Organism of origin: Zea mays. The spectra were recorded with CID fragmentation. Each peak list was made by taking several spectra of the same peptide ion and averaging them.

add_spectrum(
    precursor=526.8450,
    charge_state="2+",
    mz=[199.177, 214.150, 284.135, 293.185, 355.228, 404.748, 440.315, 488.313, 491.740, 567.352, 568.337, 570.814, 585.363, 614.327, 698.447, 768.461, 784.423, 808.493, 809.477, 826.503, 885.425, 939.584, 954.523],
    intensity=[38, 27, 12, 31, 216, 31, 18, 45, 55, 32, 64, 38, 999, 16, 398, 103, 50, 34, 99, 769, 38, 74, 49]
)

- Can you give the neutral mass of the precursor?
  1051.675 Da, calculated as (m/z − 1.00728) × 2.

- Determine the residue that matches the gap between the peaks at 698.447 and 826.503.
  The distance between the peaks is 128.056, which fits the residue mass of glutamine (Q), 128.059.

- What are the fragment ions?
  488.31: y4
585.36: y5
293.19: y5 2+
698.45: y6
826.50: y7
939.58: y8
355.23: b3
567.35: y5-H2O
568.34: y5-NH3
808.49: y7-H2O
809.48: y7-NH3
404.75: y7-H2O 2+
199.18: a2

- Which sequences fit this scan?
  {"IIQIPTVLR": "99%"}

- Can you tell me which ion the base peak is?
  The ion at m/z 585.363 is y5, corresponding to the last 5 residues (PTVLR), charge 1+.

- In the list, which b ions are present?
  b3.